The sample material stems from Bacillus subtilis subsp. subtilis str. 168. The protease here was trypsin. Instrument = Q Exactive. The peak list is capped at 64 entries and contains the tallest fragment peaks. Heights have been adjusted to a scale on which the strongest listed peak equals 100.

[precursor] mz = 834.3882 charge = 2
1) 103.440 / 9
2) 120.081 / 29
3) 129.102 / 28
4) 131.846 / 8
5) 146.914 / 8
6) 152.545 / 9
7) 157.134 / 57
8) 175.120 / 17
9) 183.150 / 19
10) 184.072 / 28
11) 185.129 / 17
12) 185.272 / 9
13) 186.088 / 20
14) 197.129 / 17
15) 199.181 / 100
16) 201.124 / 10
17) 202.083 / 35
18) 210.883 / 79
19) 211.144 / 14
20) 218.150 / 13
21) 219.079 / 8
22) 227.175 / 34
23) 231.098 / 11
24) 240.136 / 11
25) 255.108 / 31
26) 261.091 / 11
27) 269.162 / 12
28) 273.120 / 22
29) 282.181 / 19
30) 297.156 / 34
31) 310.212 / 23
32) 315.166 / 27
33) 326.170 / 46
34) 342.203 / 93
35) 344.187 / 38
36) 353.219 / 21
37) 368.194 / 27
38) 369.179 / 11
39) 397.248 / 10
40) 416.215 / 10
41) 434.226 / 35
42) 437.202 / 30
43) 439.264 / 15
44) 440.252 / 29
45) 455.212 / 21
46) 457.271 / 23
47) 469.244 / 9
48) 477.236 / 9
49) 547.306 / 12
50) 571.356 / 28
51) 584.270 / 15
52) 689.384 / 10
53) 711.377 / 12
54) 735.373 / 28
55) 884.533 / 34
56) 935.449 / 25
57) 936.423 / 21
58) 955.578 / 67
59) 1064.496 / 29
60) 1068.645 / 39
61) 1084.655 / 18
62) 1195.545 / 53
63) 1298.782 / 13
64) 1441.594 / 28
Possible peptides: {"LIDMMEAEGMISEAK": "very high, 99%"}
Elemental formula: C69H118N16O25S3; Calculated monoisotopic mass: 1666.7616 Da; Error: +0.1 ppm; Share of listed intensity explained: 32%; Bonds covered: 9 of 14; Protein match: DNA translocase SftA (sftA, C0SP86); Species: Bacillus subtilis; Measured neutral mass: 1666.762 Da; Stretches of unproven order: A7-E8, G9-M10, S12-E13, A14-K15
Fragment annotation:
- y(1)-H2O, 129.102
- a(2), 199.181
- y(2)-NH3, 201.124
- y(2), 218.150
- b(2), 227.175
- b(3), 342.203
- y(7) 2+, 368.194
- y(4)-H2O, 416.215
- y(4), 434.226
- y(5), 547.306
- y(7), 735.373
- y(9), 935.449
- y(10), 1064.496
- y(11), 1195.545
- y(13), 1441.594